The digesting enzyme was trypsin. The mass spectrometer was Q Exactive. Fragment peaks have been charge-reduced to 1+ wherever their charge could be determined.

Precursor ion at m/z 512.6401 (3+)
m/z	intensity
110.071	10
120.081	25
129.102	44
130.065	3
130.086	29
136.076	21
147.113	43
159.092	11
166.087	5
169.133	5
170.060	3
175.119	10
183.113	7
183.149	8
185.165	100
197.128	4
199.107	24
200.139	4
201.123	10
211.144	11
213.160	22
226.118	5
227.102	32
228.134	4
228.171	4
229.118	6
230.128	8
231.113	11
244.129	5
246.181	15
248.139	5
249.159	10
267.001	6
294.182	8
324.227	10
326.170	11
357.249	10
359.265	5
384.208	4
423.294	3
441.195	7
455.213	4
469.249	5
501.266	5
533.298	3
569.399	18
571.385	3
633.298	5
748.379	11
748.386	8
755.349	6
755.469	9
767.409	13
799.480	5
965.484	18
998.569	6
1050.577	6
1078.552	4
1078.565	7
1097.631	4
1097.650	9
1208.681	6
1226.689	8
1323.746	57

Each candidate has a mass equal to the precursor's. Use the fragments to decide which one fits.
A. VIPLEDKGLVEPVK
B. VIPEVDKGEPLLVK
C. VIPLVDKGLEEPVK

VIPEVDKGEPLLVK (B).

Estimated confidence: 0.99
Ions assigned: 185.165 a(2) | 1323.746 y(12) | 129.102 y(1)-18 | 147.113 y(1) | 227.102 int PE | 130.086 y(1)-17 | 199.107 int PE-28 | 213.160 b(2) | 569.399 y(5) | 246.181 y(2) | 326.170 int PEV | 211.144 int IP | 201.123 int EV-28 | 324.227 int PLL | 1097.650 y(10) | 755.469 y(7) | 183.149 int IP-28 | 1226.689 y(11) | 441.195 int PEVD | 229.118 int EV | 1208.681 y(11)-18 | 359.265 y(3) | 244.129 int DK | 228.171 y(2)-18 | 423.294 int PLLV